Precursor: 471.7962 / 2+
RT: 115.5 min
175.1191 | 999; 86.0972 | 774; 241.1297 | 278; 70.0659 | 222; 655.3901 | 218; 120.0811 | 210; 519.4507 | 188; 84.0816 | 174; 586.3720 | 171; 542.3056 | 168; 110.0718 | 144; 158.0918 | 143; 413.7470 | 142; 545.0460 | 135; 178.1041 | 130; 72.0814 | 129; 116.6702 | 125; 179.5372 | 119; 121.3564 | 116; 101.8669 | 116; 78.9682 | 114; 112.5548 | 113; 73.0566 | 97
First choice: TRVNALIR, 0.95
PTMs: none
Intensity explained: 57%
Backbone bonds with an ion: 4 of 7
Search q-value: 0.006
Stretches of unproven order: T1-V3, N4-A5
Explained peaks: imm V (72.0814) | imm L/I (86.0972) | y1-NH3 (158.0918) | y1 (175.1191) | b2-NH3 (241.1297) | b5 (542.3056) | y5 (586.3720) | b6 (655.3901)

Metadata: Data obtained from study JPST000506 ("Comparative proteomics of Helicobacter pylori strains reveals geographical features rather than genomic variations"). The sample: organism: Helicobacter pylori. Digestion of the proteins employed trypsin.